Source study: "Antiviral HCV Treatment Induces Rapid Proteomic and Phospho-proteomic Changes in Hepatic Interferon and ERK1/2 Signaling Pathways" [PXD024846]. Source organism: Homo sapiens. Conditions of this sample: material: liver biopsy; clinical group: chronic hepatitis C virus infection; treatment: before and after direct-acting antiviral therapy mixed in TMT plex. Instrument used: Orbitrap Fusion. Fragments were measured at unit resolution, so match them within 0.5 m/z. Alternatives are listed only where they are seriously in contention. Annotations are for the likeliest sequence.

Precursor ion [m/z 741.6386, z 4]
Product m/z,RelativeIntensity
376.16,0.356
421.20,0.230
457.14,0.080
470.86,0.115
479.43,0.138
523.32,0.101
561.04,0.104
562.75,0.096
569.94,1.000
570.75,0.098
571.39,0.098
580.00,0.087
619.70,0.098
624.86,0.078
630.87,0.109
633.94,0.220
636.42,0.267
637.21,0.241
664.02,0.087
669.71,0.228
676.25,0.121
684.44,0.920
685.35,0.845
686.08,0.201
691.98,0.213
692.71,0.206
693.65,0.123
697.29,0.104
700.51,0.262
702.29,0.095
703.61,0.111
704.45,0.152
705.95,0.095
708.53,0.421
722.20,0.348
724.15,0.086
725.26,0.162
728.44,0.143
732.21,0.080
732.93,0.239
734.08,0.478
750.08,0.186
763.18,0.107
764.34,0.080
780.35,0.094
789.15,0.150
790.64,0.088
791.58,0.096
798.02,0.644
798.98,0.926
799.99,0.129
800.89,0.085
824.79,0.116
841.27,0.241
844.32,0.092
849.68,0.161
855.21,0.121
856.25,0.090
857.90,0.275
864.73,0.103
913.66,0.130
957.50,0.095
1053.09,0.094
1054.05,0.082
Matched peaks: 376.16 = y1+ +K[TMT6plex]; 523.32 = y2+ +F; 841.27 = y5+ +GM[Oxidation]N; 569.94 = y8++ +PTV; 684.44 = y10++ +TQ; 734.08 = y11++ +V; 798.02 = y12++ +Q; 798.98 = b12++; 624.86 = y9-H2O++; 844.32 = b6-H3PO4+; 957.50 = b7-H3PO4+; 700.51 = b11-H3PO4++; 750.08 = b12-H3PO4++
Shortlist:
- [TMT6plex]-LLDFGS[Phospho]LSNLQVTQPTVGM[Oxidation]NFK[TMT6plex] | 0.60
- [TMT6plex]-LLDFGSLS[Phospho]NLQVTQPTVGM[Oxidation]NFK[TMT6plex] | 0.35
Protein: Small ribosomal subunit protein eS17 (RPS17, P08708); Position in protein: 108-129; Observed mass: 2962.525 Da